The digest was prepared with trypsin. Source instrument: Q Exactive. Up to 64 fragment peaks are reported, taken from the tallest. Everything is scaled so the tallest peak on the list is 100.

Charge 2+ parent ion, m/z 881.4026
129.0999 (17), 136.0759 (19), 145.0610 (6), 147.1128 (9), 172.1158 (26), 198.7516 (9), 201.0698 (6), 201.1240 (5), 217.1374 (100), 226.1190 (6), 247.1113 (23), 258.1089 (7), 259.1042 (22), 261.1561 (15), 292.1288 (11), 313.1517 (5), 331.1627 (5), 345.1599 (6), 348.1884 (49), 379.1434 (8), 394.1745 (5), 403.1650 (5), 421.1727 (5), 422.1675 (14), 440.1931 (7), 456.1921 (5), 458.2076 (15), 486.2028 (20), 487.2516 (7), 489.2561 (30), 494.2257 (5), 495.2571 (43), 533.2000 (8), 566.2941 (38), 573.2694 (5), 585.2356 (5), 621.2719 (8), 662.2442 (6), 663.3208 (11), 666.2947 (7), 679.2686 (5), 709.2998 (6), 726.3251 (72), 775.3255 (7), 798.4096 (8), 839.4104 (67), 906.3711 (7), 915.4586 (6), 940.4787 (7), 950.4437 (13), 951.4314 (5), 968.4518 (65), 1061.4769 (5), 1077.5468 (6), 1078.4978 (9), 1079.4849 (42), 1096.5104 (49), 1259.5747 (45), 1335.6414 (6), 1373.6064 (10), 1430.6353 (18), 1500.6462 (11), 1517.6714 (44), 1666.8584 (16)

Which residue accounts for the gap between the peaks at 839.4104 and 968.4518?
The step is 129.0414; glutamate (E) has residue mass 129.0426 and matches it.

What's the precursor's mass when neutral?
With 1.00728 as the proton mass, (m/z − 1.00728) × 2 = 1760.791 Da.

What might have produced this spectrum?
MLSGNYQELC[Carbamidomethyl]AFSNK (confidence 0.99)

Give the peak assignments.
147.1128 [y1] | 261.1561 [y2] | 348.1884 [y3] | 495.2571 [y4] | 566.2941 [y5] | 726.3251 [y6] | 839.4104 [y7] | 968.4518 [y8] | 1096.5104 [y9] | 1259.5747 [y10] | 1373.6064 [y11] | 1430.6353 [y12] | 1517.6714 [y13] | 666.2947 [b6] | 331.1627 [y3-NH3] | 709.2998 [y6-NH3] | 950.4437 [y8-H2O] | 951.4314 [y8-NH3] | 1078.4978 [y9-H2O] | 1079.4849 [y9-NH3] | 1500.6462 [y13-NH3] | 486.2028 [b5-NH3] | 906.3711 [b8-NH3] | 217.1374 [a2] | 145.0610 [int SG] | 201.1240 [int LS] | 258.1089 [int QE] | 259.1042 [int SGN] | 292.1288 [int YQ] | 345.1599 [int LC[Carbamidomethyl]A] | 379.1434 [int C[Carbamidomethyl]AF] | 403.1650 [int ELC[Carbamidomethyl]] | 421.1727 [int YQE] | 422.1675 [int SGNY] | 136.0759 [imm(Y)]

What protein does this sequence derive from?
Uncharacterized protein (FUT82_09350, A0A0B7GYC7, Treponema phagedenis), residues 139 to 153.

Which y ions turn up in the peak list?
y1, y2, y3, y4, y5, y6, y7, y8, y9, y10, y11, y12 and y13.

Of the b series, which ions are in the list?
b6.